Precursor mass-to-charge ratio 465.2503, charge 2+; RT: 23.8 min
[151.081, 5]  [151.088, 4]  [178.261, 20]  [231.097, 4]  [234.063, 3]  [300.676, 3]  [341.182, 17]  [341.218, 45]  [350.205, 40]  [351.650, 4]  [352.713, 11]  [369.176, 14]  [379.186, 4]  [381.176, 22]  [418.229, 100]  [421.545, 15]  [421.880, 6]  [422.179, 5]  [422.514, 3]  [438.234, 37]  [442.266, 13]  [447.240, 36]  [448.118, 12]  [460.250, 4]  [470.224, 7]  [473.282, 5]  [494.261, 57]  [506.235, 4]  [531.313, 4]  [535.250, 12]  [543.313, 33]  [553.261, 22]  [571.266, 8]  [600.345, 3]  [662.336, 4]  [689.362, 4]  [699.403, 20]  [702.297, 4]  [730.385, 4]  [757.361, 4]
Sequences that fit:
* ETPAISPSK (0.70)
Peak annotations: 418.23 [y4] | 531.31 [y5] | 699.40 [y7] | 350.21 [y7²⁺] | 231.10 [b2] | 381.18 [b4-H2O] | 494.26 [b5-H2O]

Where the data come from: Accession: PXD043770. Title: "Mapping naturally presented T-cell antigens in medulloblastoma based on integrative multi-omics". The sample was prepared from Homo sapiens. Sample conditions: material: brain tumor tissue; clinical group: medulloblastoma; extract: HLA class I immunoprecipitation (W6/32). The peptides were not produced by a protease digestion step. Setup: Orbitrap Fusion Lumos, CID.